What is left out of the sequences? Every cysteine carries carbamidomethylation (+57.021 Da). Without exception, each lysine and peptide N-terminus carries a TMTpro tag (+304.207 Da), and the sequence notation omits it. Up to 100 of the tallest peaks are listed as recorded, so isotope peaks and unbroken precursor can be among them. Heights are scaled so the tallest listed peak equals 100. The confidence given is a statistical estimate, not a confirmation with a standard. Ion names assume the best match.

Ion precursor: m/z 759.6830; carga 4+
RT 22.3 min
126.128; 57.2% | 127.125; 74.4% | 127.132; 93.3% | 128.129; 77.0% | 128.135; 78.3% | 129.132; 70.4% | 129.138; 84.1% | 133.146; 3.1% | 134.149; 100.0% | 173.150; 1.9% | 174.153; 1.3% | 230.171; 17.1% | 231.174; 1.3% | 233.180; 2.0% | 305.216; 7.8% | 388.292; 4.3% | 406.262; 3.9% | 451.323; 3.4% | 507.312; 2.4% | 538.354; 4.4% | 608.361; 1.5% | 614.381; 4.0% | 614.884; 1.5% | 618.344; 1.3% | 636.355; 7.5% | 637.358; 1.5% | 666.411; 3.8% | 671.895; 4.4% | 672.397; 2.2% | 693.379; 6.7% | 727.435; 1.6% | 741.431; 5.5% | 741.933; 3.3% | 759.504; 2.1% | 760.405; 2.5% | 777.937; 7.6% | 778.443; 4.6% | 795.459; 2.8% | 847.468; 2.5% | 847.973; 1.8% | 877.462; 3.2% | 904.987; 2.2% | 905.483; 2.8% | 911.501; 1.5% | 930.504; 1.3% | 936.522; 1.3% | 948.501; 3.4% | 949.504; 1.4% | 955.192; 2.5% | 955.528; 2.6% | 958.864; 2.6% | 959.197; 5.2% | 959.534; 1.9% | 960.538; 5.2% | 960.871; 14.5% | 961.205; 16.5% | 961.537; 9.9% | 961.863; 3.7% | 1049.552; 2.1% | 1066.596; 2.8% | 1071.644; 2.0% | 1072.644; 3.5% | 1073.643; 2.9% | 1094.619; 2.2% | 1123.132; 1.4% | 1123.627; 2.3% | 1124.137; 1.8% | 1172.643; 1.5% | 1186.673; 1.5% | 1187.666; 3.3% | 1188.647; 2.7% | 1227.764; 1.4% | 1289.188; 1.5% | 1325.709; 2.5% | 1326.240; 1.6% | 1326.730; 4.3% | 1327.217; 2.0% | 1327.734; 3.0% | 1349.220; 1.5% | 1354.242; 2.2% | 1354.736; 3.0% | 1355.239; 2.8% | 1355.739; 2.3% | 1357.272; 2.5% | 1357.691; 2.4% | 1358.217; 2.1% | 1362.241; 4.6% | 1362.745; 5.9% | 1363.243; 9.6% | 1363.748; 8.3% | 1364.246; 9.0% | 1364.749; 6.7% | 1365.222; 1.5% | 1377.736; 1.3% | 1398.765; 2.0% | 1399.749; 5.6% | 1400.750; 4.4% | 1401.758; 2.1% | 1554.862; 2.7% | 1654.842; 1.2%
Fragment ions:
  126.128 tag reporter
  127.125 tag reporter
  127.132 tag reporter
  128.129 tag reporter
  128.135 tag reporter
  129.132 tag reporter
  129.138 tag reporter
  133.146 tag reporter
  134.149 tag reporter
  305.216 whole tag
  406.262 b1
  451.323 y1
  507.312 b2
  538.354 y2
  608.361 a3
  614.381 y5++
  614.884 y5++ iso1
  618.344 b3-H2O
  636.355 b3
  637.358 b3 iso1
  666.411 y3
  671.895 y6++
  672.397 y6++ iso1
  693.379 b4
  741.431 b9++
  741.933 b9++ iso1
  777.937 y8++
  778.443 y8++ iso1
  795.459 y4
  847.468 b11++
  847.973 b11++ iso1
  877.462 b6
  904.987 b12++
  905.483 b12++ iso1
  930.504 b7-H2O
  948.501 b7
  949.504 b7 iso1
  1049.552 b8
  1123.627 y12++
  1124.137 y12++ iso1
  1227.764 y5
  1554.862 y8
Ranked matches:
  TTEGPSATKPDDKEQSK, 0.99
Mods: only the fixed ones | Monoisotopic mass: 3034.6929 Da | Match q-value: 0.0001 | Protein: Microtubule-associated protein 6 (Map6, Q7TSJ2) | Location: 541-557 | Organism: Mus musculus | Observed mass: 3034.703 Da

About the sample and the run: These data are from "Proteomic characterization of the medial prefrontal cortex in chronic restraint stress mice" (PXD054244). The origin of the sample is Mus musculus. Conditions of this sample: material: medial prefrontal cortex. The digesting enzyme was trypsin. Acquisition instrument: Orbitrap Fusion Lumos.